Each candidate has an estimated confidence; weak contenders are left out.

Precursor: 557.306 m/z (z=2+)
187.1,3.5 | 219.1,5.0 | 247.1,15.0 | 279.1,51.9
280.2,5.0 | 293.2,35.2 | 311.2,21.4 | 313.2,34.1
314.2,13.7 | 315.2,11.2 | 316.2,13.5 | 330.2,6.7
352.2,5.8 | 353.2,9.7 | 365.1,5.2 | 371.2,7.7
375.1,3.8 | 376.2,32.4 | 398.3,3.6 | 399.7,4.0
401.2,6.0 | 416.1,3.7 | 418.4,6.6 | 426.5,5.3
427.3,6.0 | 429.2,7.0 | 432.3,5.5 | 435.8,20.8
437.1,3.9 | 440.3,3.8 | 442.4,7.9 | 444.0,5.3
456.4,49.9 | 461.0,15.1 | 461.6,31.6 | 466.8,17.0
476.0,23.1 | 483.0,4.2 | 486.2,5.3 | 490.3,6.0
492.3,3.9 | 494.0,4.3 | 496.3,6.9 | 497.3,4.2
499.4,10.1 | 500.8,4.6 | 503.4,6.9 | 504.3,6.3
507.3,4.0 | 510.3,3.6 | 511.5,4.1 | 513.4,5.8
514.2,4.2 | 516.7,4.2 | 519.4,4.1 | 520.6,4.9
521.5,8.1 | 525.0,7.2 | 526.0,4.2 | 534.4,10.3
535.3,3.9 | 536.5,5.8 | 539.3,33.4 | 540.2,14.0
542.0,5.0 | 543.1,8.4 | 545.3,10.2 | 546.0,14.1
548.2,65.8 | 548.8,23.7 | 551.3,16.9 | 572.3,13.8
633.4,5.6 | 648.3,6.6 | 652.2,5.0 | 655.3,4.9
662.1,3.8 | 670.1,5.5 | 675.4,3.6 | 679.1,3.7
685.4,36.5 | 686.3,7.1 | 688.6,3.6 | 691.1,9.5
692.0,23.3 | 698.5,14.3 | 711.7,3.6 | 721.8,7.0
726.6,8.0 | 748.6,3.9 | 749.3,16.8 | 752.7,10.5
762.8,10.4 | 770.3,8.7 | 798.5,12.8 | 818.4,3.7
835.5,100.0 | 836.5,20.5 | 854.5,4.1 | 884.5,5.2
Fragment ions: y2 279.1, y3 416.1, y4 572.3, y5 685.4, y6 798.5, y7^2 456.4, b3 316.2, b4 429.2, b6 698.5, b7 835.5, b8^2 466.8, parent-18^2 548.2, y5+i 686.3, b7+i 836.5
Possible identities:
  SDLIIRHPY: firm
Monoisotopic mass: 1112.5978 Da | Share of listed intensity explained: 35% | Backbone bonds with an ion: 7 of 8 | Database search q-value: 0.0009 | Organism: Homo sapiens | Termini: one end was not made by the enzyme | Order not fixed by the main ion series: S1-D2

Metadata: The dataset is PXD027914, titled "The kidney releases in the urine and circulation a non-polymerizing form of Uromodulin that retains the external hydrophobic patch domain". Organism: Homo sapiens. Experimental condition: method: Orbitrap Fusion Lumos, chymotrypsin digest, CID. enzyme=chymotrypsin. Fragmented using CID. Low-resolution MS/MS; allow 0.5 m/z on fragment masses.